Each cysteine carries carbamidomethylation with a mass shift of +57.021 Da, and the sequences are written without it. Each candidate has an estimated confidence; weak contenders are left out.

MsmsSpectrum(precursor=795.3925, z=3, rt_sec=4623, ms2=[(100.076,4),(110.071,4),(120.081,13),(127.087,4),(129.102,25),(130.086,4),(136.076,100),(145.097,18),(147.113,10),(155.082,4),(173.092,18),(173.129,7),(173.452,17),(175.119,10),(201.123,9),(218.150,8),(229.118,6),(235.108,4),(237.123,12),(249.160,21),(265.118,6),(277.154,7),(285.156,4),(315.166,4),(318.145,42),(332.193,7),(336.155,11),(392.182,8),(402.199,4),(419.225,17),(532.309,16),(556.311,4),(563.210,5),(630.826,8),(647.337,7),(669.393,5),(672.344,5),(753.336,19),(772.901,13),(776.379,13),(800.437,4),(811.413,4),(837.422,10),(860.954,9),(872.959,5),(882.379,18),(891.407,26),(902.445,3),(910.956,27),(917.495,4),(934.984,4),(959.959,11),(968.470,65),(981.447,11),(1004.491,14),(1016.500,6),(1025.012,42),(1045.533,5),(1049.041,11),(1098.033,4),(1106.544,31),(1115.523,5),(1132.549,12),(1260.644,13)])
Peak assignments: 147.113 (y1 +K), 218.150 (y2 +A), 332.193 (y3 +N), 419.225 (y4 +S), 532.309 (y5 +I), 647.337 (y6 +D), 776.379 (y7 +E), 891.407 (y8 +D), 1004.491 (y9 +I), 1132.549 (y10 +Q), 1260.644 (y11 +K), 630.826 (y11(2+)), 772.901 (y14(2+) +NGI), 837.422 (y15(2+) +E), 910.956 (y16(2+) +F), 968.470 (y17(2+) +D), 1025.012 (y18(2+) +L), 1106.544 (y19(2+) +Y), 173.092 (b2 +AT), 336.155 (b3 +Y), 129.102 (y1-H2O), 130.086 (y1-NH3), 201.123 (y2-NH3), 315.166 (y3-NH3), 402.199 (y4-NH3), 1115.523 (y10-NH3), 902.445 (y16-NH3(2+)), 959.959 (y17-NH3(2+)), 1016.500 (y18-NH3(2+)), 1098.033 (y19-NH3(2+)), 155.082 (b2-H2O), 318.145 (b3-H2O), 145.097 (a2), 229.118 (internal LD), 237.123 (internal TY-CO), 249.160 (internal YL-CO), 265.118 (internal TY), 277.154 (internal YL), 285.156 (internal NGI), 392.182 (internal YLD), 120.081 (Imm-F), 136.076 (Imm-Y)
Assignment: ATYLDFENGIKQIDEDISNAK (99%)
Modifications: none
Molecular formula: C104H162N26O38
Precursor mass error: +0.6 ppm
Intensity explained: 81%
Cleavages seen: 17 of 20
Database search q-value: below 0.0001
Species: Sulfurospirillum multivorans
Observed mass: 2383.156 Da
Residues whose order the peaks leave open: A1-T2, N8-I10

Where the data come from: Species listed for the study: Sulfurospirillum multivorans and Sulfurospirillum cavolei NBRC 109482. Experimental condition: material: cells; extract: crude extract, short SDS gel cleanup. The peptides come from proteins digested with trypsin. Note that the data were acquired on Orbitrap Fusion with HCD fragmentation.